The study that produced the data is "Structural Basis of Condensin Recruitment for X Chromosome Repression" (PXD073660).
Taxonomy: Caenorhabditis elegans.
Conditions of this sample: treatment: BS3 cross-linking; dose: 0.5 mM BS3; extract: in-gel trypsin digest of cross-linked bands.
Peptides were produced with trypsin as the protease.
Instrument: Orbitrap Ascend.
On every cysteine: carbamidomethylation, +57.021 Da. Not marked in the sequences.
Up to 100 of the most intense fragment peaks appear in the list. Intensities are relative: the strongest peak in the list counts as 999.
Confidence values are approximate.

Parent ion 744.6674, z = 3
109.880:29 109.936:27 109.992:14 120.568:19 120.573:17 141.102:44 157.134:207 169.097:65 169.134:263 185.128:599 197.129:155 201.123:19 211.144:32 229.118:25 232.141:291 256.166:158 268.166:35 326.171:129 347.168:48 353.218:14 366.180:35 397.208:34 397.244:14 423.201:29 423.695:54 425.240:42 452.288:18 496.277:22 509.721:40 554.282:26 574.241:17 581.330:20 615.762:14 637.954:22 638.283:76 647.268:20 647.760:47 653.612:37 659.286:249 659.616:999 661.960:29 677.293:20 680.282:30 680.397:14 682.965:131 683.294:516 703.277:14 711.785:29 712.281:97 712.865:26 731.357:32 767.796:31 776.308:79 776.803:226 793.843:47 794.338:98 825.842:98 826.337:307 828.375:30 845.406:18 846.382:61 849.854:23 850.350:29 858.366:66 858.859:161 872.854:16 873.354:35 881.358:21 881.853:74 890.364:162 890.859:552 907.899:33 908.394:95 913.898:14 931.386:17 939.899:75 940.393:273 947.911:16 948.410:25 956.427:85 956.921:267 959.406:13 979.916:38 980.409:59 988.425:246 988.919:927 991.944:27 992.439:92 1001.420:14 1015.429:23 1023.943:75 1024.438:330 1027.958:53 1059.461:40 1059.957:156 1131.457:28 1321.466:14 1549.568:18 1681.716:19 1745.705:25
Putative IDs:
* LAAPVEVEEM[+15.9949]EGDN[+0.9840]NRNDGR (prob. 90%)
Elemental formula: C88H142N28O38S
Monoisotopic mass: 2230.9761 Da
Precursor mass error: +1.9 ppm
Share of listed intensity explained: 78%
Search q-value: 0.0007
Protein match: Condensin complex subunit dpy-26 (dpy-26, G5EGE9)
Measured neutral mass: 2230.980 Da
Interpreted peaks: y17+++ 659.616, y17++ 988.919, b2 185.128, y15++ 890.859, y18+++ 683.294, y18++ 1024.438, y14++ 826.337, y2 232.141, y16++ 940.393, y17-CH4SO++ 956.921, int PV-CO 169.134, y13++ 776.803, a2 157.134, y15-CH4SO++ 858.859, b3 256.166, y19++ 1059.957, int PV 197.129, int PVE 326.171, y14-CH4SO++ 794.338, y12++ 712.281, y16-CH4SO++ 908.394, y18-CH4SO++ 992.439, y15-H2O++ 881.853, int AP 169.097, y7 846.382, y17-NH3++ 980.409, y7++ 423.695, y19-CH4SO++ 1027.958, y3 347.168, y11++ 647.760, int AP-CO 141.102, int PVEV 425.240, y9++ 509.721, y17-H2O++ 979.916, int APV 268.166, y6++ 366.180, int APVE 397.208, y6 731.357, y13-H2O++ 767.796, y7-H2O 828.375, y12-CH4SO++ 680.282, int PVEVE 554.282, int VE 229.118, y18-H2O++ 1015.429, b6 581.330, int VE-CO 201.123, b5 452.288, y16-H2O++ 931.386, y10++ 574.241, b4 353.218, y12-H2O++ 703.277, y11-CH4SO++ 615.762, b7 680.397